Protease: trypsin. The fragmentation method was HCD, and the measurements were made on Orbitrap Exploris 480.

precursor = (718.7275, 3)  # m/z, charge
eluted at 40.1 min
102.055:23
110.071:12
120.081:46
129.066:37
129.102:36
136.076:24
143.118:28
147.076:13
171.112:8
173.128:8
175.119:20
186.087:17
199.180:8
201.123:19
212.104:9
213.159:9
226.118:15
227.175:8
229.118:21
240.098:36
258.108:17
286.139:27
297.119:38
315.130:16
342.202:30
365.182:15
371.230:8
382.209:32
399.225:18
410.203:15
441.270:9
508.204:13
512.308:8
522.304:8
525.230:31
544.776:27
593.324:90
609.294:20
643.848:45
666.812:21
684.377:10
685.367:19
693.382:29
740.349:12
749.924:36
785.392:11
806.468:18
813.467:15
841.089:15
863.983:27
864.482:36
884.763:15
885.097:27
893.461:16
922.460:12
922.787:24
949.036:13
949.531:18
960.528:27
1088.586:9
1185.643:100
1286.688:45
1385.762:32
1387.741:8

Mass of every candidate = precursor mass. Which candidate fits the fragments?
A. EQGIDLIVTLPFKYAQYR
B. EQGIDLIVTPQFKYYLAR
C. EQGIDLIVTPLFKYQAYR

It's B: EQGIDLIVTPQFKYYLAR. b and y ions with a match: 13 for A, 18 for B and 14 for C.

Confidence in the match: confident
Identified fragments: 102.055 a1, 120.081 immonium F, 136.076 immonium Y, 143.118 internal-GI-CO, 171.112 internal-GI, 173.128 internal-VT-CO, 175.119 y1, 186.087 internal-QG, 199.180 internal-LI-CO, 201.123 internal-VT, 213.159 internal-IV, 226.118 internal-PQ, 227.175 internal-LI, 229.118 internal-ID, 240.098 b2-H2O, 258.108 b2, 286.139 internal-GID, 297.119 b3-H2O, 315.130 b3, 342.202 internal-IDL, 399.225 internal-GIDL, 410.203 b4-H2O, 441.270 internal-DLIV, 522.304 y4, 525.230 b5-H2O, 593.324 y9++, 643.848 y10++, 684.377 y11-H2O++, 685.367 y5, 693.382 y11++, 749.924 y12++, 806.468 y13++, 813.467 y6, 863.983 y14++, 864.482 y14++ isotope, 949.036 y16++, 949.531 y16++ isotope, 960.528 y7, 1088.586 y8, 1185.643 y9, 1286.688 y10, 1385.762 y11